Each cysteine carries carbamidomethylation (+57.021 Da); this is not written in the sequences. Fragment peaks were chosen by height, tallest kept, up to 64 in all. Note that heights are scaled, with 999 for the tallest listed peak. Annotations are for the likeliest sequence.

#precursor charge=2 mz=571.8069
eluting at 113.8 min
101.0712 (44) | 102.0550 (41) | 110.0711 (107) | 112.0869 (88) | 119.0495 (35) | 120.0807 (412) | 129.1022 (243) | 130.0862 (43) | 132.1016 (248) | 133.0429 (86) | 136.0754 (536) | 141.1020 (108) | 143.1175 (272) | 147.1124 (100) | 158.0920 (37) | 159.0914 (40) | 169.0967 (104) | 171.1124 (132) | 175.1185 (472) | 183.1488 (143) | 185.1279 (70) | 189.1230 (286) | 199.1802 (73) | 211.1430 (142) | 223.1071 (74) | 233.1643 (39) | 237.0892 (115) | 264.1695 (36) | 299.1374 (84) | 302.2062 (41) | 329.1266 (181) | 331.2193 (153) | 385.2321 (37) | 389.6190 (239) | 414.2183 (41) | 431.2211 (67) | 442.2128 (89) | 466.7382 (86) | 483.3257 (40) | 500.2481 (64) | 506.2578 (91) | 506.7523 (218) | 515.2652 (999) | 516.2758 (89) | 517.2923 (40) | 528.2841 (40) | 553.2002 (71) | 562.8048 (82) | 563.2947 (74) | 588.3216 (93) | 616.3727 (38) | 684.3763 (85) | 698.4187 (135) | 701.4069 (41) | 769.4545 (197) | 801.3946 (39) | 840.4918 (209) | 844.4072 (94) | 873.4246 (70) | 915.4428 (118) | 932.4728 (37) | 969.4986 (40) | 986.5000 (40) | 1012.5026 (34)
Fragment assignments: y1 +R 175.1185; y2 +R 331.2193; y5 +AGE 588.3216; y6 +I 701.4069; y7 2+ +C 431.2211; y8 +A 932.4728; y8 2+ 466.7382; y9 2+ +P 515.2652; b2 +IP 211.1430; b4 +AC 442.2128; y1-NH3 158.0920; y6-NH3 684.3763; y7-NH3 844.4072; y8-NH3 915.4428; y9-NH3 1012.5026; y9-H2O 2+ 506.2578; y9-NH3 2+ 506.7523; b3-H2O 264.1695; a2 183.1488; a4 414.2183; precursor-H2O 2+ 562.8048; precursor-NH3 2+ 563.2947; internal PA-CO 141.1020; internal PA 169.0967; internal IA 185.1279; internal PAC 329.1266; E immonium 102.0550; R-NH3 immonium 112.0869; C(cam) immonium 133.0429
Rank 1: IPACIAGERR (0.99)
PTMs: only the fixed ones | Calculated monoisotopic mass: 1141.6026 Da | Matched intensity: 48% | Backbone bonds with an ion: 7 of 9 | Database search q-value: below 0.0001 | Precursor neutral mass: 1141.599 Da
Likely also present: KLVAASQAALGL, 2+, precursor 571.35. Ions: y1 132.1016; y2 189.1230; y3 302.2062; b5 483.3257; b7 698.4187; b8 769.4545; b9 840.4918

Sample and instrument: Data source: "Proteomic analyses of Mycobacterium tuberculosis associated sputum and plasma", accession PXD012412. Species listed for the study: Mycobacterium tuberculosis and Homo sapiens. The sample: extract: FASP tryptic digest. Digested with trypsin. MS instrument: Q Exactive | fragmentation: HCD.